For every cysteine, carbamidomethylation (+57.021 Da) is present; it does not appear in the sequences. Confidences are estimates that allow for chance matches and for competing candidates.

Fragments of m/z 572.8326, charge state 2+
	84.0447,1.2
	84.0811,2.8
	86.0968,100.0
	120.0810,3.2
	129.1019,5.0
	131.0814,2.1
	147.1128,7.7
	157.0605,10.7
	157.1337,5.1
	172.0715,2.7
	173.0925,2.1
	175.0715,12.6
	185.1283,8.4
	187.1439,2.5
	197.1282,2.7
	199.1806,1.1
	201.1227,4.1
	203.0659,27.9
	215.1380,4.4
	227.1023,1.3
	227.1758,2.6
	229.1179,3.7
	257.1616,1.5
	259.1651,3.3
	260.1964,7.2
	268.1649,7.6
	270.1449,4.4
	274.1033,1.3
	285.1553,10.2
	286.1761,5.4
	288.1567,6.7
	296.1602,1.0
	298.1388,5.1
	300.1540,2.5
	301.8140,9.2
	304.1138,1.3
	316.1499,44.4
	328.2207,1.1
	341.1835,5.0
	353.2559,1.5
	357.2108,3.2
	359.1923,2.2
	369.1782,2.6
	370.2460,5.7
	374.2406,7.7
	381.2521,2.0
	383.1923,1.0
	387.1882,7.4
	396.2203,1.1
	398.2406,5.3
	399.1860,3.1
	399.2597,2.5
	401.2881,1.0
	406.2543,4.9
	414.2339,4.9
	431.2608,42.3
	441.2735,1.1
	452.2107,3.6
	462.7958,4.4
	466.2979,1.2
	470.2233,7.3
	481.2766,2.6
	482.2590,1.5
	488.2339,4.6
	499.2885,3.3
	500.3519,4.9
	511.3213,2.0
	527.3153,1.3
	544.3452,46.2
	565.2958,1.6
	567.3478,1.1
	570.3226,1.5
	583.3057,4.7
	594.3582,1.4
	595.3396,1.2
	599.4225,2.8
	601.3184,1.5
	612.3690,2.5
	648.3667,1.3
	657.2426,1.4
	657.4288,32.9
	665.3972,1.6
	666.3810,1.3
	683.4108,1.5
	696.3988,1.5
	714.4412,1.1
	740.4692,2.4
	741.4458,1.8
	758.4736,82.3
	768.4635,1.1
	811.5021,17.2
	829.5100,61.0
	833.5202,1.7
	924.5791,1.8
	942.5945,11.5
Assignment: SDLATLLGNIK (99%)
Modified residues: none
Calculated mass: 1143.6499 Da
Explained intensity: 86%
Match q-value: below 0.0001
Protein match: Alpha-actinin (SMACR_02191, A0A8S8ZRK7)
Residues: 678-688
Species: Sordaria macrospora
Order not shown by the fragments: S1-D2
Fragment matches:
84.0811 imm. K-NH3
86.0968 imm. L/I
129.1019 y1-H2O
147.1128 y1
157.1337 int. LA-CO
172.0715 int. GN
173.0925 int. AT
175.0715 a2
185.1283 int. LA
187.1439 int. TL-CO
197.1282 int. TL-H2O
199.1806 int. LL-CO
201.1227 int. DL-CO
203.0659 b2
215.1380 int. TL
227.1758 int. LL
229.1179 int. DL
260.1964 y2
268.1649 int. LAT-H2O
285.1553 int. LGN
286.1761 int. LAT
288.1567 a3
298.1388 b3-H2O
300.1540 int. DLA
316.1499 b3
328.2207 int. TLL
357.2108 y3-NH3
359.1923 a4
369.1782 b4-H2O
374.2406 y3
387.1882 b4
398.2406 int. LLGN
399.2597 int. LATL
406.2543 y8-H2O++
414.2339 y4-NH3
431.2608 y4
462.7958 y9-H2O++
470.2233 b5-H2O
488.2339 b5
527.3153 y5-NH3
544.3452 y5
583.3057 b6-H2O
601.3184 b6
657.4288 y6
696.3988 b7-H2O
740.4692 y7-H2O
741.4458 y7-NH3
758.4736 y7
811.5021 y8-H2O
829.5100 y8
924.5791 y9-H2O
942.5945 y9

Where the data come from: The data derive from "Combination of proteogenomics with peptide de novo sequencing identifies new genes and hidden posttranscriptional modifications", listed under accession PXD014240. Biological source: Sordaria macrospora. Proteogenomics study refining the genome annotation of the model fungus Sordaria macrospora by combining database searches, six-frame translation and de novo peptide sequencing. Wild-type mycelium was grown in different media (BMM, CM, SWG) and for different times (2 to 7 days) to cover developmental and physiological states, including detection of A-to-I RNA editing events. The sample: strain: R19027 (wild type); genotype: wild type; genome: PRJNA391581; material: mycelium; time: 7 days; medium: BMM liquid medium; method: trypsin digestion, pH 8. Digestion protease: trypsin.